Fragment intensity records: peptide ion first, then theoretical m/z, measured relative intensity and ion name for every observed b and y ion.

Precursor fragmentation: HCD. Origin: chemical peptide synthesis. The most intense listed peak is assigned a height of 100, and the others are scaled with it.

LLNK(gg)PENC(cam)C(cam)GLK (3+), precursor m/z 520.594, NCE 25
147.113 | 7 y1 / 227.175 | 30 b2 / 260.197 | 2 y2 / 292.182 | 3 b4^2 / 317.218 | 4 y3 / 319.143 | 2 y5^2 / 341.218 | 7 b3 / 376.165 | 1 y6^2 /
405.229 | 1 b6^2 / 462.251 | 2 b7^2 / 477.249 | 8 y4 / 489.213 | 39 y8^2 / 583.356 | 9 b4 / 610.282 | 38 y9^2 / 637.280 | 11 y5 / 650.792 | 2 b10^2 /
667.303 | 100 y10^2 / 707.334 | 2 b11^2 / 723.845 | 42 y11^2 / 751.323 | 21 y6 / 880.365 | 6 y7 / 977.418 | 100 y8

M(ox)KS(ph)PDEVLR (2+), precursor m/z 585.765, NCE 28
175.119 | 23 y1 / 276.138 | 64 b2 / 288.203 | 11 y2 / 387.271 | 12 y3 / 443.136 | 14 b3 / 512.247 | 11 y8^2 / 516.314 | 13 y4 / 655.216 | 5 b5 /
728.394 | 100 y6 / 895.392 | 24 y7 / 996.411 | 5 b8

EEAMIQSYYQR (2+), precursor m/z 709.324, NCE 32
175.119 | 12 y1 / 259.092 | 23 b2 / 303.178 | 7 y2 / 330.130 | 44 b3 / 461.170 | 9 b4 / 466.241 | 14 y3 / 574.254 | 2 b5 / 629.304 | 14 y4 /
716.336 | 58 y5 / 844.395 | 100 y6 / 957.479 | 66 y7 / 1088.519 | 28 y8 / 1159.556 | 27 y9

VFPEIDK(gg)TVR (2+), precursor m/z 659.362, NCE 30
175.119 | 2 y1 / 247.144 | 5 b2 / 274.187 | 1 y2 / 536.293 | 100 y8^2 / 609.828 | 7 y9^2 / 617.373 | 6 y4 / 732.400 | 9 y5 / 845.484 | 18 y6 /
974.527 | 8 y7 / 1071.579 | 36 y8

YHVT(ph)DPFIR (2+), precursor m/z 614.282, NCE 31
175.119 | 10 y1 / 288.203 | 2 y2 / 301.130 | 77 b2 / 400.198 | 17 b3 / 435.271 | 1 y3 / 532.324 | 100 y4 / 532.750 | 26 y8^2 / 647.351 | 9 y5 /
696.239 | 9 b5 / 828.365 | 1 y6 / 927.434 | 3 y7

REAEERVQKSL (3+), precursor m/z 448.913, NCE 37
132.102 | 36 y1 / 219.134 | 25 y2 / 286.151 | 13 b2 / 347.229 | 3 y3 / 357.188 | 17 b3 / 386.191 | 50 b6^2 / 430.253 | 3 y7^2 / 435.725 | 13 b7^2 /
486.231 | 44 b4 / 499.754 | 58 b8^2 / 563.802 | 100 b9^2 / 607.318 | 10 b10^2 / 615.273 | 14 b5 / 870.443 | 2 b7 / 998.501 | 1 b8

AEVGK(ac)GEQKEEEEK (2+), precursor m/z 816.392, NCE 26
147.113 | 13 y1 / 201.087 | 21 b2 / 276.155 | 19 y2 / 300.155 | 4 b3 / 405.198 | 4 y3 / 527.282 | 6 b5 / 534.241 | 4 y4 / 638.307 | 17 y10^2 /
663.283 | 3 y5 / 666.818 | 63 y11^2 / 713.346 | 6 b7 / 716.352 | 100 y12^2 / 743.339 | 10 b13^2 / 780.873 | 6 y13^2 / 791.378 | 5 y6 / 841.405 | 5 b8 /
919.437 | 11 y7 / 1098.543 | 6 b10 / 1105.501 | 44 y9 / 1227.585 | 11 b11 / 1332.628 | 21 y11 / 1356.628 | 15 b12 / 1485.670 | 6 b13

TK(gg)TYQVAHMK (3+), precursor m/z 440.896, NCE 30
147.113 | 17 y1 / 208.110 | 5 y3^2 / 243.628 | 10 y4^2 / 278.153 | 35 y2 / 293.163 | 8 y5^2 / 304.656 | 5 b4^2 / 344.193 | 26 b2 / 357.192 | 2 y6^2 /
368.685 | 7 b5^2 / 415.212 | 49 y3 / 418.219 | 4 b6^2 / 438.723 | 8 y7^2 / 445.241 | 39 b3 / 486.249 | 100 y4 / 489.247 | 17 y8^2 / 522.267 | 4 b8^2 /
585.318 | 92 y5 / 587.787 | 2 b9^2 / 608.304 | 25 b4 / 610.316 | 5 y9^2 / 713.376 | 30 y6 / 736.362 | 23 b5 / 835.431 | 2 b6 / 876.440 | 8 y7 /
906.468 | 4 b7 / 977.487 | 12 y8

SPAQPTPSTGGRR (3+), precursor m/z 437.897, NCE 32
175.119 | 6 y1 / 185.092 | 17 b2 / 256.129 | 13 b3 / 365.701 | 39 y7^2 / 384.188 | 7 b4 / 416.225 | 9 y8^2 / 445.263 | 2 y4 / 464.752 | 100 y9^2 /
528.781 | 11 y10^2 / 546.311 | 2 y5 / 564.299 | 39 y11^2 / 569.286 | 1 b12^2 / 612.826 | 3 y12^2 / 633.343 | 2 y6 / 730.395 | 11 y7 / 831.443 | 2 y8 /
928.496 | 4 y9

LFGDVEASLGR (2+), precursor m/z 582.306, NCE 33
175.119 | 3 y1 / 232.140 | 4 y2 / 261.160 | 18 b2 / 318.181 | 4 b3 / 345.224 | 3 y3 / 432.257 | 9 y4 / 433.208 | 7 b4 / 503.294 | 22 y5 /
525.764 | 3 y10^2 / 632.336 | 36 y6 / 731.405 | 26 y7 / 846.432 | 11 y8 / 903.453 | 100 y9 / 1050.521 | 18 y10

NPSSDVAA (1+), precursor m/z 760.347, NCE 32
161.092 | 9 y2 / 212.103 | 68 b2 / 299.135 | 19 b3 / 386.167 | 10 b4 / 501.194 | 100 b5 / 600.262 | 42 b6 / 646.304 | 16 y7 / 671.299 | 12 b7

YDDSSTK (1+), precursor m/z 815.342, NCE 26
147.113 | 3 y1 / 248.160 | 19 y2 / 279.098 | 4 b2 / 335.193 | 22 y3 / 394.124 | 10 b3 / 422.225 | 69 y4 / 481.157 | 11 b4 / 537.251 | 100 y5 /
568.189 | 9 b5 / 652.278 | 6 y6 / 669.236 | 11 b6